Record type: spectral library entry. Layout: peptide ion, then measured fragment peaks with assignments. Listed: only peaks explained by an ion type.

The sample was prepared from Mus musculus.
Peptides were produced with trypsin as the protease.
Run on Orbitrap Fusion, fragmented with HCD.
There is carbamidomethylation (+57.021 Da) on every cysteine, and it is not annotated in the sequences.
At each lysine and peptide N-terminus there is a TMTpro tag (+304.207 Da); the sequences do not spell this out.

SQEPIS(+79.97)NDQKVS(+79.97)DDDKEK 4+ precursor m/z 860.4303
305.214   58 "cleaved tag"; 392.245   28 "b1";
451.320   50 "y1"; 506.835   64 "y3^2";
520.306   21 "b2"; 564.351   53 "y4^2";
621.862   44 "y5^2"; 649.348   100 "b3";
679.378   18 "y6^2"; 763.423   26 "y8-H3PO4^2";
835.933   23 "precursor-H3PO4^4"
Confidence: 0.99